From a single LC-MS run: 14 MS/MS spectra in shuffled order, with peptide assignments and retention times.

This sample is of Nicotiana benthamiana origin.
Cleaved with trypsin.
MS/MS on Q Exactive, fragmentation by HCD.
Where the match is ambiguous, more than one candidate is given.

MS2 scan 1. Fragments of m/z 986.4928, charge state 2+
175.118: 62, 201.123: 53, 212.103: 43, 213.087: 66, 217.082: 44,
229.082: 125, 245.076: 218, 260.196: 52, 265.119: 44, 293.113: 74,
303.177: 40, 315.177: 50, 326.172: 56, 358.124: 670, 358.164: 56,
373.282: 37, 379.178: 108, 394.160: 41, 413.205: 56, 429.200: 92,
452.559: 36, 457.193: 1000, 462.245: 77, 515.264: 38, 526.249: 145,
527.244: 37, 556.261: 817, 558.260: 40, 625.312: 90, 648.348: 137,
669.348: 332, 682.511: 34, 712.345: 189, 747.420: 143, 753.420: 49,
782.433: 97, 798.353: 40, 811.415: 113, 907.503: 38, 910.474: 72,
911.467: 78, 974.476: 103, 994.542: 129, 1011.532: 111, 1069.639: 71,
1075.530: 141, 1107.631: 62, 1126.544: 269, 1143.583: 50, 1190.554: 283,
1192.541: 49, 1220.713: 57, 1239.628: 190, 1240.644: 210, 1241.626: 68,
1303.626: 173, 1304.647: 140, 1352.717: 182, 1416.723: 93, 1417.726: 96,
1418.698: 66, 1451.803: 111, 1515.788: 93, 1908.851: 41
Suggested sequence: (+42.01)-ADEVVLLDTYVSVFGM(+15.99)R
Match confidence: 0.99
Assigned peaks:
y1+: 175.118
int(DT): 217.082
b2+: 229.082
int(DE): 245.076
int(TY): 265.119
y3-CH4SO+: 315.177
b3+: 358.124
y3+: 379.178
a4+: 429.200
b4+: 457.193
y4-CH4SO+: 462.245
y4+: 526.249
b5+: 556.261
y5+: 625.312
y6-CH4SO+: 648.348
b6+: 669.348
y6+: 712.345
y7-CH4SO+: 747.420
b7+: 782.433
y7+: 811.415
y8-CH4SO+: 910.474
y8+: 974.476
y9-CH4SO+: 1011.532
y9+: 1075.530
y10+: 1190.554
y11+: 1303.626
y12-CH4SO+: 1352.717
y12+: 1416.723
y12+ 13C: 1417.726
y13+: 1515.788
Eluted at 61.5 min

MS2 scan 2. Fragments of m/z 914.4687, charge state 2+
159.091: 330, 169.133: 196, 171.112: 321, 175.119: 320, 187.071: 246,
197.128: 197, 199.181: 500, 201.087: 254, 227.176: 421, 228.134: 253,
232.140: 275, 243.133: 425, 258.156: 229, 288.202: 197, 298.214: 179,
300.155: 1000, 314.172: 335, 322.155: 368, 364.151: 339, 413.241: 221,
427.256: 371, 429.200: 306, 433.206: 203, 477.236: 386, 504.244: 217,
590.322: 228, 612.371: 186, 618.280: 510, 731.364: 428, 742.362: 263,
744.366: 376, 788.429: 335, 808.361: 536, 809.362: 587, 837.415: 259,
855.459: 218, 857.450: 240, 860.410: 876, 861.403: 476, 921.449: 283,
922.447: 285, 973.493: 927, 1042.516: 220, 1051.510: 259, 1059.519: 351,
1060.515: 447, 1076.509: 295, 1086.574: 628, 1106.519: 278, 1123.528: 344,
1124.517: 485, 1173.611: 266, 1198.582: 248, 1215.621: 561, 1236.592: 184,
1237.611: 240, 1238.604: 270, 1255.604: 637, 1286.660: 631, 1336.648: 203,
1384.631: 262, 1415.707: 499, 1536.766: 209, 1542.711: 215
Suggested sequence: LGELEAELIEINANGDK
Match confidence: 0.99
Assigned peaks:
b2+: 171.112
b3+: 300.155
int(LEA): 314.172
b4+: 413.241
int(AELI): 427.256
int(GELE): 429.200
y4+: 433.206
y5+: 504.244
y6+: 618.280
y7+: 731.364
b7+: 742.362
b8+: 855.459
y8+: 860.410
y9+: 973.493
y10+: 1086.574
y11-NH3+: 1198.582
y11+: 1215.621
y12+: 1286.660
y13+: 1415.707
Eluted at 39.8 min

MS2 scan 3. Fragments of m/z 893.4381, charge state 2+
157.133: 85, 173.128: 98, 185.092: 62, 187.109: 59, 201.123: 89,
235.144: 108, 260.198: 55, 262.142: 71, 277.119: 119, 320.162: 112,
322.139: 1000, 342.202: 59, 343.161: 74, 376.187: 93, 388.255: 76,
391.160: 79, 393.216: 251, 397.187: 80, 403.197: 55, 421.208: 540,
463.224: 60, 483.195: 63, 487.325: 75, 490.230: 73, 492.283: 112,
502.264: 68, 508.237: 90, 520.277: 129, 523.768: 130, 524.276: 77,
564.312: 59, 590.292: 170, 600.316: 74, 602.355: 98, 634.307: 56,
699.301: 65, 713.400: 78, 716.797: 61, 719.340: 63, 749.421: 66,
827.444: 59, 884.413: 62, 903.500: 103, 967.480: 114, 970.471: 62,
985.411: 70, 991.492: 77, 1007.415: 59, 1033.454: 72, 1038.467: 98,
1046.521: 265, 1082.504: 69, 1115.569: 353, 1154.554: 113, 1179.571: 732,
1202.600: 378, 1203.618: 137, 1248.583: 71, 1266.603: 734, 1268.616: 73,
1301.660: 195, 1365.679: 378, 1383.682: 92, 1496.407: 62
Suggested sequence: TGYVVSPDAM(+15.99)FDVQIK
Match confidence: 0.99
Assigned peaks:
int(SP): 185.092
int(VS): 187.109
y2+: 260.198
int(GYV): 320.162
b3+: 322.139
int(DVQ): 343.161
y3+: 388.255
a4+: 393.216
b4-H2O+: 403.197
b4+: 421.208
y4+: 487.325
int(FDVQ): 490.230
a5+: 492.283
b5-H2O+: 502.264
b5+: 520.277
y10++: 590.292
y5+: 602.355
y6+: 749.421
y8-CH4SO+: 903.500
y8+: 967.480
y9+: 1082.504
y10-CH4SO+: 1115.569
y10+: 1179.571
y11-CH4SO+: 1202.600
y11-H2O+: 1248.583
y11+: 1266.603
y12+: 1365.679
Eluted at 33.6 min

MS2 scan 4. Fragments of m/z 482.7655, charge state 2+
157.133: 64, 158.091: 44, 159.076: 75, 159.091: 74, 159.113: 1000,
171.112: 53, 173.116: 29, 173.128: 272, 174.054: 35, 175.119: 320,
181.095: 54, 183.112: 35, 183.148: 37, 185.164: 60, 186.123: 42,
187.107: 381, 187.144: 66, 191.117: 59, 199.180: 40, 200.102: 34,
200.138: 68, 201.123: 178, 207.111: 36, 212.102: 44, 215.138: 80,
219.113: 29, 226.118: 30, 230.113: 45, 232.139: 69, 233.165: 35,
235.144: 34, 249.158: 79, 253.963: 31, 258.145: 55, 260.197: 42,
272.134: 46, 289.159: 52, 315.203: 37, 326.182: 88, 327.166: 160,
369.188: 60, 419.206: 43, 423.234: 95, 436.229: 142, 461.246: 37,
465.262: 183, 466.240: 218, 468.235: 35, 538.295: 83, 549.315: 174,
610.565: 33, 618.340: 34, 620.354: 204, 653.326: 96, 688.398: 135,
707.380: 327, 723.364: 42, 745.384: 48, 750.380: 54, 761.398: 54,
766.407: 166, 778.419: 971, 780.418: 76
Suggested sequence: SVASAIFNR
Match confidence: 0.99
Assigned peaks:
y1-NH3+: 158.091
int(AS): 159.076
a2+: 159.113
int(VA): 171.112
y1+: 175.119
b2+: 187.107
int(ASA-H2O): 212.102
int(ASA): 230.113
b3+: 258.145
y2-NH3+: 272.134
y2+: 289.159
b4-H2O+: 327.166
y3-NH3+: 419.206
y3+: 436.229
y4+: 549.315
y5+: 620.354
y6+: 707.380
y7-NH3+: 761.398
y7+: 778.419
Eluted at 25.0 min

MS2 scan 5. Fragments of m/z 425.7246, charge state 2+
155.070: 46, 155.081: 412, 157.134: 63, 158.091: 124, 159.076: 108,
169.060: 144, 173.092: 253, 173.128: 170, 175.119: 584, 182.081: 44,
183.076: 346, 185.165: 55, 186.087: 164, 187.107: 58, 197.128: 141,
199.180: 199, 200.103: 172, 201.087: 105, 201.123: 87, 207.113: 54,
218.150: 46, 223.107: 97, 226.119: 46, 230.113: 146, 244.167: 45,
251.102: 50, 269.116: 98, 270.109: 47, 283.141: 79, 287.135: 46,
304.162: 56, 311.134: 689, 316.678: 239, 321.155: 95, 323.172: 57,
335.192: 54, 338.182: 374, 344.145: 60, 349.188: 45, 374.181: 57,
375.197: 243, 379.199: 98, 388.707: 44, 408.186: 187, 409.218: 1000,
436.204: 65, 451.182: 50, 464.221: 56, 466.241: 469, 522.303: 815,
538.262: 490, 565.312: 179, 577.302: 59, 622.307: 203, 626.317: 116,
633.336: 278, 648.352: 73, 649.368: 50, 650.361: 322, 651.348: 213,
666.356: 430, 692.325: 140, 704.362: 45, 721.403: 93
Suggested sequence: EAQLAYR
Match confidence: 0.99
Assigned peaks:
y1-NH3+: 158.091
a2+: 173.092
y1+: 175.119
b2-H2O+: 183.076
int(AQ): 200.103
b2+: 201.087
b3-H2O+: 311.134
y2-NH3+: 321.155
y2+: 338.182
y3+: 409.218
y4+: 522.303
y5-NH3+: 633.336
y5+: 650.361
y6+: 721.403
Eluted at 13.8 min

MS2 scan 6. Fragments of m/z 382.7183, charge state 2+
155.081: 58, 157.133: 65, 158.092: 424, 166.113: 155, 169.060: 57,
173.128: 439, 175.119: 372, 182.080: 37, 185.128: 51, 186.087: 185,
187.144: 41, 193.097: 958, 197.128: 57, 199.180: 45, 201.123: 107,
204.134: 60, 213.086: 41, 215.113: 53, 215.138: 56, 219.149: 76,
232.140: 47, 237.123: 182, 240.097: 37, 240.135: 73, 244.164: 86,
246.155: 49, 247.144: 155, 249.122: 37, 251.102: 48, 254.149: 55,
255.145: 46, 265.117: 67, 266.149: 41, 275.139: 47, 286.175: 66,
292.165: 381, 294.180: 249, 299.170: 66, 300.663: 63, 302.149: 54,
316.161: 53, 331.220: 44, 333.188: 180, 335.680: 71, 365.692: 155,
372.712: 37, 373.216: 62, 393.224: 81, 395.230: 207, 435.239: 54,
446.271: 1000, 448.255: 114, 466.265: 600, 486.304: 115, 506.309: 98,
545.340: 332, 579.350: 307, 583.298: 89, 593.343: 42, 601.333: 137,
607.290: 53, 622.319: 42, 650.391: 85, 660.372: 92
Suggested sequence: NAIATFK
Match confidence: 0.98
Assigned peaks:
a2+: 158.092
b2-NH3+: 169.060
b2+: 186.087
int(IAT): 286.175
y2+: 294.180
b3+: 299.170
y3+: 395.230
y4-H2O+: 448.255
y4+: 466.265
y5+: 579.350
y6+: 650.391
Eluted at 16.3 min

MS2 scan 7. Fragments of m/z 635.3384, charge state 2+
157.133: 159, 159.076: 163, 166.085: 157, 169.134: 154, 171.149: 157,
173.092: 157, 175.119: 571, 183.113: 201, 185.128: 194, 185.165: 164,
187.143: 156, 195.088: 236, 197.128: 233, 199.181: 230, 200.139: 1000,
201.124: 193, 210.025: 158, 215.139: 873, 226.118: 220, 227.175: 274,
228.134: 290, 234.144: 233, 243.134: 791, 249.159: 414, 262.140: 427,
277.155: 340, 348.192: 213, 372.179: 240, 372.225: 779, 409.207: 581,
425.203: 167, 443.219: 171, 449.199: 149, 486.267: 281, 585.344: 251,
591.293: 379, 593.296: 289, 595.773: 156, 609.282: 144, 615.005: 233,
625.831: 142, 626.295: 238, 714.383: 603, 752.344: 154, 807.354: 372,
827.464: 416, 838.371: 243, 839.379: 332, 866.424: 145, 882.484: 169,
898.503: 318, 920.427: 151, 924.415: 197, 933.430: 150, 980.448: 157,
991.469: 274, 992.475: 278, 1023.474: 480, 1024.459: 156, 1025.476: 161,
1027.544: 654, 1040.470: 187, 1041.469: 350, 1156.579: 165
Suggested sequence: LEEALEVNPQK
Match confidence: 0.99
Assigned peaks:
a2+: 215.139
b2+: 243.134
b3+: 372.179
y3+: 372.225
b4-H2O+: 425.203
b4+: 443.219
y4+: 486.267
y5+: 585.344
y6+: 714.383
y7+: 827.464
y8+: 898.503
y9+: 1027.544
y10+: 1156.579
Eluted at 20.1 min

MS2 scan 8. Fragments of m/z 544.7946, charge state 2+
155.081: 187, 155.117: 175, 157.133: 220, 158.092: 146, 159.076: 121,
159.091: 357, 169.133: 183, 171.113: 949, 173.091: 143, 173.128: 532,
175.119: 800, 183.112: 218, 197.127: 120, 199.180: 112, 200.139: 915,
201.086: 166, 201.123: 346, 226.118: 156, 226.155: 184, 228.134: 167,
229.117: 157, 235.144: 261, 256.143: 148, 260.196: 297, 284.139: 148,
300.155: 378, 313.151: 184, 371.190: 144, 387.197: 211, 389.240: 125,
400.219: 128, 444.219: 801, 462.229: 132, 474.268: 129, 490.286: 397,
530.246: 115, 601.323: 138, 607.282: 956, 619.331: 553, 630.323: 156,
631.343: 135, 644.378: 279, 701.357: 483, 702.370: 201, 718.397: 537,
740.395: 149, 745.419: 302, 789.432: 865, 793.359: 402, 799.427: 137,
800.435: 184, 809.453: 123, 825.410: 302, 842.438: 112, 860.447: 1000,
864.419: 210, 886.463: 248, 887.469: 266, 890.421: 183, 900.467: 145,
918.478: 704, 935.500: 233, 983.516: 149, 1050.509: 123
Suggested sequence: GLEAVETEIK
Match confidence: 0.99
Assigned peaks:
b2+: 171.113
y2+: 260.196
b3+: 300.155
b4+: 371.190
y3+: 389.240
y4+: 490.286
y5-H2O+: 601.323
y5+: 619.331
y6+: 718.397
y7+: 789.432
y8-H2O+: 900.467
y8+: 918.478
Eluted at 23.5 min

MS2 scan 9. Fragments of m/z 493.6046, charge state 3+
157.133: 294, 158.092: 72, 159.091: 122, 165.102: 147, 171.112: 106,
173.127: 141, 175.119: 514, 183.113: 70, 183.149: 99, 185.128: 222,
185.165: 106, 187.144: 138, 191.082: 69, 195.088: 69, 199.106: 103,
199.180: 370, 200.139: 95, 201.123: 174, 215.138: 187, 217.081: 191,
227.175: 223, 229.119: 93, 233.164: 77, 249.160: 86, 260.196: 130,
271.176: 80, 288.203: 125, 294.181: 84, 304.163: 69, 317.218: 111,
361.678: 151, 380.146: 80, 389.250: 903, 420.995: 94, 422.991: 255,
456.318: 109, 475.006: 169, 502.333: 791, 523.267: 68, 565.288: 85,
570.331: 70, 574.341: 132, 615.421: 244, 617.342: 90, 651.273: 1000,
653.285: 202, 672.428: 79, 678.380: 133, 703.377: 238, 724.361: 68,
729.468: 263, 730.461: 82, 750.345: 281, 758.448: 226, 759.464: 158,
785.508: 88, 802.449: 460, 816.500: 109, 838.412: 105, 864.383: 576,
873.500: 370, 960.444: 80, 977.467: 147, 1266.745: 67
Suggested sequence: TRYDDVNLITIR
Match confidence: 0.99
Assigned peaks:
y1-NH3+: 158.092
y1+: 175.119
int(IT-CO): 187.144
int(LI-CO): 199.180
int(IT): 215.138
int(LI): 227.175
y2-NH3+: 271.176
y2+: 288.203
y3+: 389.250
y4+: 502.333
y5+: 615.421
b5+: 651.273
y6+: 729.468
b6+: 750.345
b7+: 864.383
b8-NH3+: 960.444
b8+: 977.467
Eluted at 30.6 min

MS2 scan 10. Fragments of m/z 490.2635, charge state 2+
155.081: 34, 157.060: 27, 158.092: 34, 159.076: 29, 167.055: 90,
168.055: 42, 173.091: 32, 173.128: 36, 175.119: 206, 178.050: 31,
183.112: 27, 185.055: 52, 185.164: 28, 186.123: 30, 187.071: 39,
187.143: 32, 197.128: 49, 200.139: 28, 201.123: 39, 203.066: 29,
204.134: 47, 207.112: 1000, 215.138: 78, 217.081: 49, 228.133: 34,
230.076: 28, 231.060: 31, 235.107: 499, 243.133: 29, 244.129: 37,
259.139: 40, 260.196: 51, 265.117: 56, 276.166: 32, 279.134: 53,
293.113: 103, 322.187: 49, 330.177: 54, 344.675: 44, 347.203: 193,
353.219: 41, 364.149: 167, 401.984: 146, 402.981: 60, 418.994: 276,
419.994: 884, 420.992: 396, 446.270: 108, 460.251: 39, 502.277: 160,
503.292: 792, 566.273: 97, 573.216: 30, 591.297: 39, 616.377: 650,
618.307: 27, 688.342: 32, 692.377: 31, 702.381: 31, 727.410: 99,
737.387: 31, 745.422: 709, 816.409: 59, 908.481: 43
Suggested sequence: AYELGVATR
Match confidence: 0.99
Assigned peaks:
int(AT-H2O): 155.081
y1-NH3+: 158.092
int(AT): 173.091
y1+: 175.119
a2+: 207.112
int(EL-CO): 215.138
int(GVA): 228.133
b2+: 235.107
int(EL): 243.133
y2-NH3+: 259.139
int(YE-CO): 265.117
y2+: 276.166
int(YE): 293.113
y3-NH3+: 330.177
y3+: 347.203
b3+: 364.149
y4+: 446.270
y5+: 503.292
y6+: 616.377
y7-H2O+: 727.410
y7+: 745.422
y8+: 908.481
Eluted at 19.5 min

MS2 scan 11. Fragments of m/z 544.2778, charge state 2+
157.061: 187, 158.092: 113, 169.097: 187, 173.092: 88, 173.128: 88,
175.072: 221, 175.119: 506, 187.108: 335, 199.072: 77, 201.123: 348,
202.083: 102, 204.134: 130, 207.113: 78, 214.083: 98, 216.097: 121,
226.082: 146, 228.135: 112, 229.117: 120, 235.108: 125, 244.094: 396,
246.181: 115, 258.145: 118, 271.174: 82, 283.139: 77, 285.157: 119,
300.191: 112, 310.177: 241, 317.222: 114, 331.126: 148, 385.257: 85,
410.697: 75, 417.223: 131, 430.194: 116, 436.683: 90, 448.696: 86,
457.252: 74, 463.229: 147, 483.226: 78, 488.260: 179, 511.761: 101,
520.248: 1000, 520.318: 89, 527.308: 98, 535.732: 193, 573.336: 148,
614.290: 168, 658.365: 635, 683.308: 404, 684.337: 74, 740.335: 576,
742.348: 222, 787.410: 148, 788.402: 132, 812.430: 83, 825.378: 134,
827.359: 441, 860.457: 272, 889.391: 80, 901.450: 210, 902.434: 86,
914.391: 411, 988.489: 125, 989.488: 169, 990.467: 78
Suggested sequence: VSNELGAGNAR
Match confidence: 0.99
Assigned peaks:
y1-NH3+: 158.092
b2-H2O+: 169.097
y1+: 175.119
b2+: 187.108
b3-H2O+: 283.139
int(SNE): 331.126
y4+: 417.223
b4+: 430.194
y5+: 488.260
y7+: 658.365
y8+: 787.410
b9-NH3+: 825.378
y9+: 901.450
y10+: 988.489
Eluted at 12.3 min

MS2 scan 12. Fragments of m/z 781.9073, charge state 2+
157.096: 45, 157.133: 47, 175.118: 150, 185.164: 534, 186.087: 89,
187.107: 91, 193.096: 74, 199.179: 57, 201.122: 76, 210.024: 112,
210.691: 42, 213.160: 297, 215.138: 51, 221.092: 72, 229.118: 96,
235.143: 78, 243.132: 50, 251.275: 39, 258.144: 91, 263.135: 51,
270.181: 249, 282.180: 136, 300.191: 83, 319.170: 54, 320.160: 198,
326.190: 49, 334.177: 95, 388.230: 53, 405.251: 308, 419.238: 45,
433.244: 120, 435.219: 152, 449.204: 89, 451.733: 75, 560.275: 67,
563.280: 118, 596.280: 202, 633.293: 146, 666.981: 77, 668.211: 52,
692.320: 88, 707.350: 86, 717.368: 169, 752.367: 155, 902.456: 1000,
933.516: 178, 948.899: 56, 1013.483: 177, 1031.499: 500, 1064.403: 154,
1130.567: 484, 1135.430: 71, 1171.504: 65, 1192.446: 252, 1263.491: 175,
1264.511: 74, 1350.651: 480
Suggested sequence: VIGYVEPLEQGSGSK
Match confidence: 0.99
Assigned peaks:
a2+: 185.164
int(QG): 186.087
int(GY-CO): 193.096
int(VE-CO): 201.122
b2+: 213.160
int(LE-CO): 215.138
int(GY): 221.092
int(VE): 229.118
int(LE): 243.132
b3+: 270.181
int(GYV): 320.160
int(IGY): 334.177
a4+: 405.251
b4+: 433.244
y5+: 435.219
int(GYVE): 449.204
y9++: 451.733
y6+: 563.280
y7+: 692.320
y9+: 902.456
y10-H2O+: 1013.483
y10+: 1031.499
y11+: 1130.567
y13+: 1350.651
Eluted at 25.4 min

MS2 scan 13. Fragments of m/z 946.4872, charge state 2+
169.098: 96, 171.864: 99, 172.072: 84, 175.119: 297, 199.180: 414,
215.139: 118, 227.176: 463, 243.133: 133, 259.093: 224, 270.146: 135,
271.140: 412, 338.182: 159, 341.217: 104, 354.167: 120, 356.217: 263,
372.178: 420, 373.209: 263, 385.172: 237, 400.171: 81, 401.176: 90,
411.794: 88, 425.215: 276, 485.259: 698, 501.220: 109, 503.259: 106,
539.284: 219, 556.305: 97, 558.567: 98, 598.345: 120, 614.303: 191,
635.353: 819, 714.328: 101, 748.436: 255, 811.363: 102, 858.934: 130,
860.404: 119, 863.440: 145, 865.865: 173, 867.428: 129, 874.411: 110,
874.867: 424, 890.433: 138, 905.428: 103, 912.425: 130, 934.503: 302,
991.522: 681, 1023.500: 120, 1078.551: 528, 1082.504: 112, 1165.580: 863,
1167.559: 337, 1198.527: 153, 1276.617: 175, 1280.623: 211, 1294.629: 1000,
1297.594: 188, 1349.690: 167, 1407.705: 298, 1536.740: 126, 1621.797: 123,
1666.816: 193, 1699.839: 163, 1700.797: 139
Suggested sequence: LIEEIESSGGELPLSYR
Match confidence: 0.99
Assigned peaks:
y1+: 175.119
a2+: 199.180
int(IE-CO): 215.139
b2+: 227.176
int(IE): 243.133
int(EE): 259.093
y2+: 338.182
int(IEE-H2O): 354.167
b3+: 356.217
int(IEE): 372.178
y3+: 425.215
b4+: 485.259
int(EEIE): 501.220
b5+: 598.345
y5+: 635.353
y6+: 748.436
y8+: 934.503
y9+: 991.522
y10+: 1078.551
y11+: 1165.580
y12-H2O+: 1276.617
y12+: 1294.629
y13+: 1407.705
y14+: 1536.740
b16-H2O+: 1699.839
Eluted at 36.1 min

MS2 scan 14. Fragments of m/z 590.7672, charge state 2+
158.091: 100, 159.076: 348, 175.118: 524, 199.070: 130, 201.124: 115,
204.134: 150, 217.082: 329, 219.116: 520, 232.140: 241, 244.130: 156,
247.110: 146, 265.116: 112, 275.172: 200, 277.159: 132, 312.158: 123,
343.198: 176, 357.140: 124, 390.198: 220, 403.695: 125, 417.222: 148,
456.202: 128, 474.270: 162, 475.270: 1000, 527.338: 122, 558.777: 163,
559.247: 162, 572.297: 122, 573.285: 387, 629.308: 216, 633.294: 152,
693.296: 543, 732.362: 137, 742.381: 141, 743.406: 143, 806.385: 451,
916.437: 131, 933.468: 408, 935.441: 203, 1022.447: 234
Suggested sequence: SASELEM(+15.99)QGGR
Match confidence: 0.99
Assigned peaks:
y1-NH3+: 158.091
b2+: 159.076
y1+: 175.118
y2+: 232.140
b4-H2O+: 357.140
y7++: 403.695
y4+: 417.222
y6+: 693.296
y7-CH4SO+: 742.381
y7+: 806.385
y8+: 935.441
y9+: 1022.447
Eluted at 11.9 min